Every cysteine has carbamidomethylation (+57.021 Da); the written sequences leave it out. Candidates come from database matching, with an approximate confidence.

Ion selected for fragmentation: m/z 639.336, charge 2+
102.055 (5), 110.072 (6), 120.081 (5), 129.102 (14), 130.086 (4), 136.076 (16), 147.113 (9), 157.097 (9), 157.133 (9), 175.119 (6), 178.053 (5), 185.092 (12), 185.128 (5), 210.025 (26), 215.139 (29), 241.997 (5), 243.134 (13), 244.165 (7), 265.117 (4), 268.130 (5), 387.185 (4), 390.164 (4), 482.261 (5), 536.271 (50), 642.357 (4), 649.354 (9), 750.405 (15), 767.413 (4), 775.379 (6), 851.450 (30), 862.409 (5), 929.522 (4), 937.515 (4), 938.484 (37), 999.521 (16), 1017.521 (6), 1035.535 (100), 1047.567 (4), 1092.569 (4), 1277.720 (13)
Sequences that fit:
1) LEPSTTLPYEK [very high]
PTMs: none; Bond coverage: 7 of 10; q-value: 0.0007; Taxon: Acanthamoeba castellanii; Observed mass: 1276.657 Da
Labelled peaks: 1035.535 is y9 | 536.271 is y4 | 938.484 is y8 | 851.450 is y7 | 215.139 is a2 | 136.076 is immonium Y | 750.405 is y6 | 129.102 is y1-H2O | 243.134 is b2 | 185.092 is PS internal | 649.354 is y5 | 147.113 is y1 | 157.097 is PS-CO internal | 1017.521 is y9-H2O | 102.055 is immonium E | 387.185 is PSTT internal | 130.086 is y1-NH3 | 390.164 is PYE internal

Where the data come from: Taxonomy: Acanthamoeba castellanii str. Neff. Conditions of this sample: strain: Neff; material: purified mature cyst walls. Protein cleavage by trypsin.